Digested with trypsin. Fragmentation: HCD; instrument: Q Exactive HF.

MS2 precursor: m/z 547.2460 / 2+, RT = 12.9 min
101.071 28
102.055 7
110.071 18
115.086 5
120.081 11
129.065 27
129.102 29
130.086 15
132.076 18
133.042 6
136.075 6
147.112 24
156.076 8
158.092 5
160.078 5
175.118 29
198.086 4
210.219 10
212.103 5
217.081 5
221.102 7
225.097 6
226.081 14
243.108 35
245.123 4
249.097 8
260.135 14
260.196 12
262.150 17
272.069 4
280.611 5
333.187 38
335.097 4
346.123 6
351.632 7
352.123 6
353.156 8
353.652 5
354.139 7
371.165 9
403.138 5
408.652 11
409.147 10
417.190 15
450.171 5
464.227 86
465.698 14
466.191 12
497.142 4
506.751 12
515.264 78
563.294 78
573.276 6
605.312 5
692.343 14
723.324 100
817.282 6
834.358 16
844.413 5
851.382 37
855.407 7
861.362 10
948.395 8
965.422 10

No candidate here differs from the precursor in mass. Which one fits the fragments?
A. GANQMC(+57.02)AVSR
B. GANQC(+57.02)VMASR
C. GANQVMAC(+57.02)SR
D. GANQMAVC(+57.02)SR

Candidate B, GANQC(+57.02)VMASR.

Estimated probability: 0.99
Fragment assignments:
101.071 → a2+
129.065 → b2+
133.042 → imm. C(cam)
158.092 → y1-NH3+
175.118 → y1+
225.097 → b3-H2O+
226.081 → b3-NH3+
243.108 → b3+
245.123 → y2-NH3+
262.150 → y2+
333.187 → y3+
353.156 → b4-H2O+
353.652 → y6-NH3++
354.139 → b4-NH3+
371.165 → b4+
403.138 → internal NQC(+57.02)
417.190 → y7-H2O++
464.227 → y4+
563.294 → y5+
723.324 → y6+
834.358 → y7-NH3+
851.382 → y7+
948.395 → y8-NH3+
965.422 → y8+